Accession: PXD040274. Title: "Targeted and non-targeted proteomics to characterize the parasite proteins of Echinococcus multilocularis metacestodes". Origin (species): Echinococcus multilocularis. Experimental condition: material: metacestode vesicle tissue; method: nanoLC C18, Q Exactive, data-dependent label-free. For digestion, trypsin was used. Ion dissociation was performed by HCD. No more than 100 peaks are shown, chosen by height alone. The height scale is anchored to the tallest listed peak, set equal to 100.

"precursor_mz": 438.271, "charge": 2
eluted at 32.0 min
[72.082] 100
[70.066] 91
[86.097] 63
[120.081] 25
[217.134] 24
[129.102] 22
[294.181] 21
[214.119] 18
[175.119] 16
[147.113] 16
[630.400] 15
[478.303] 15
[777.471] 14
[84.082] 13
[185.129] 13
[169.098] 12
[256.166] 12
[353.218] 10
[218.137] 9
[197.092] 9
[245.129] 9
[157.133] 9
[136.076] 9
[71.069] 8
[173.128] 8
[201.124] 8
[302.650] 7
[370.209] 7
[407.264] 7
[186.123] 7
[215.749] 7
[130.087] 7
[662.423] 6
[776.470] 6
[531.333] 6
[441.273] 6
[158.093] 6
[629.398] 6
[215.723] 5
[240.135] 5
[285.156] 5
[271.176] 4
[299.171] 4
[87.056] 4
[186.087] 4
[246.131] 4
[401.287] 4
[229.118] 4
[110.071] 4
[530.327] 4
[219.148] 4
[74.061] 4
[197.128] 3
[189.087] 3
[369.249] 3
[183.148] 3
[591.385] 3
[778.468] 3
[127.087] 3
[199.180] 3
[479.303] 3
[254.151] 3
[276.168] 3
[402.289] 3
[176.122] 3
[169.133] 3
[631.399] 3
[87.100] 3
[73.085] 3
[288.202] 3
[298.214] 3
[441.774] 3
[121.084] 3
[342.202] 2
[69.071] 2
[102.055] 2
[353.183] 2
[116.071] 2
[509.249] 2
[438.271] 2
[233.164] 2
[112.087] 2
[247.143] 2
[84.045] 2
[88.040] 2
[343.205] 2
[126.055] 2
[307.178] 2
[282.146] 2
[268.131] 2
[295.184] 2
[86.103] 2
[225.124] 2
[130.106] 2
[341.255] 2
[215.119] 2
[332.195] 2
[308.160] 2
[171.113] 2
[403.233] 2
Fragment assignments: y1 +K = 147.113; y2 +F = 294.181; y3 +L = 407.264; y4 +A = 478.303; y5 +I = 591.385; y6 +A = 662.423; y7 +N = 776.470; b2 +VN = 214.119; b3 +A = 285.156; y1-H2O = 129.102; y1-NH3 = 130.087; y2-H2O = 276.168; b2-NH3 = 197.092; b3-NH3 = 268.131; a2 = 186.123; precursor 2+ = 438.271; int(AIA) = 256.166; int(IAL) = 298.214; int(NAI) = 299.171; int(ALF) = 332.195; int(AIAL) = 369.249; int(NAIA) = 370.209; imm(V) = 72.082; imm(K-NH3) = 84.082; imm(L/I) = 86.097; imm(N) = 87.056; imm(F) = 120.081; imm(V) iso1 = 73.085; imm(L/I) iso1 = 87.100; imm(F) iso1 = 121.084; y1-H2O iso1 = 130.106; b2 iso1 = 215.119; y2 iso1 = 295.184; y4 iso1 = 479.303
Possible identities:
#1 VNAIALFK (0.99)
Modified residues: none | Elemental formula: C42H70N10O10 | Calculated monoisotopic mass: 874.5276 Da | Intensity explained: 49% | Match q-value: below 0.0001 | Measured neutral mass: 874.527 Da